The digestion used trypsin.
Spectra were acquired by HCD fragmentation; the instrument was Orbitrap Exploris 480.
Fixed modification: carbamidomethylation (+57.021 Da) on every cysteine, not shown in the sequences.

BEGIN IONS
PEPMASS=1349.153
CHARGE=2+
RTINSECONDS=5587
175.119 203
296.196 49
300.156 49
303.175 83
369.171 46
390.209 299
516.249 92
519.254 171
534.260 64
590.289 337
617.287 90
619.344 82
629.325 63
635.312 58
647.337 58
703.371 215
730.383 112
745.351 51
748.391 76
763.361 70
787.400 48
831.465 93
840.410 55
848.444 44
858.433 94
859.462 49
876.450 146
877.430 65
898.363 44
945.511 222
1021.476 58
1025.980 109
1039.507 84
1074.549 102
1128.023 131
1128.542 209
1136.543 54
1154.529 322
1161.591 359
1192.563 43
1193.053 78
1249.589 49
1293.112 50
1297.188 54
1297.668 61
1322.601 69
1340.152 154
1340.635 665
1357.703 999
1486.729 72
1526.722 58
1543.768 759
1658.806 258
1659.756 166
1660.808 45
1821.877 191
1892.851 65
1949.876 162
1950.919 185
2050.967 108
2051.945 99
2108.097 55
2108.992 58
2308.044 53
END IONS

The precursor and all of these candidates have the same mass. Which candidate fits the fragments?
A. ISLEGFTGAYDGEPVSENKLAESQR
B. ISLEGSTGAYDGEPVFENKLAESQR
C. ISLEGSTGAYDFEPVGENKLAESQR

A, namely ISLEGFTGAYDGEPVSENKLAESQR.

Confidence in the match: almost certain, 99%
Peak annotations: 175.119 (y1), 296.196 (b3-H2O), 300.156 (int(LEG)), 303.175 (y2), 390.209 (y3), 519.254 (y4), 590.289 (y5), 619.344 (a6), 629.325 (b6-H2O), 647.337 (b6), 703.371 (y6), 730.383 (b7-H2O), 748.391 (b7), 787.400 (b8-H2O), 831.465 (y7), 858.433 (b9-H2O), 876.450 (b9), 945.511 (y8), 1025.980 (y19++), 1039.507 (b10), 1074.549 (y9), 1128.023 (y21++), 1136.543 (b11-H2O), 1154.529 (b11), 1161.591 (y10), 1192.563 (y22++), 1322.601 (b13-H2O), 1340.152 (parent-H2O++), 1340.635 (parent-NH3++), 1357.703 (y12), 1486.729 (y13), 1526.722 (y14-NH3), 1543.768 (y14), 1658.806 (y15), 1821.877 (y16), 2050.967 (y19)